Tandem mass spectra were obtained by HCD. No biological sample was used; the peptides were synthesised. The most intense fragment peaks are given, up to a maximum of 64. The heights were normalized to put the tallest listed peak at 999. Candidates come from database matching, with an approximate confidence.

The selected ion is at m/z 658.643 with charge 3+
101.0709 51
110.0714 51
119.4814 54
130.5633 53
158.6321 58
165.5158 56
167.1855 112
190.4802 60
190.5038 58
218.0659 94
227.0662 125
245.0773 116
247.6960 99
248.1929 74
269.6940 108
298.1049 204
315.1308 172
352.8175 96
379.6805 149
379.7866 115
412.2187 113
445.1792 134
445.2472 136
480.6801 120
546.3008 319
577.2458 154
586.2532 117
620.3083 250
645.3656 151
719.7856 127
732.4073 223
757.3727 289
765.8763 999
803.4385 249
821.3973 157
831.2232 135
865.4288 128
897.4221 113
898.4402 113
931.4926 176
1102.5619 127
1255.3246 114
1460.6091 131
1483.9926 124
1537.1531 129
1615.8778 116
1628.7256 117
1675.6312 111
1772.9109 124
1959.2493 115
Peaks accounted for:
445.2472,y4
546.3008,y5 +T
645.3656,y6 +V
732.4073,y7 +S
803.4385,y8 +A
931.4926,y10 +GA
1102.5619,y12 +GN
620.3083,y13²⁺ +H
765.8763,y16²⁺ +PGH
865.4288,y18²⁺ +AQ
245.0773,b2 +ED
586.2532,b12²⁺
757.3727,y16-NH3²⁺
821.3973,y17-NH3²⁺
227.0662,b2-H2O
298.1049,b3-H2O
577.2458,b12-H2O²⁺
315.1308,int(DAQ)
101.0709,imm Q
110.0714,imm H
Assignment: EDAQPGHHGNGAASVTAQAR 99%
PTMs: none; Formula: C79H124N30O30; Calculated mass: 1972.9100 Da; Intensity explained: 57%; Bond coverage: 10 of 19; Stretches of unproven order: E1-D2, A3-Q4, P5-H7, G9-N10, G11-A12, A17-R20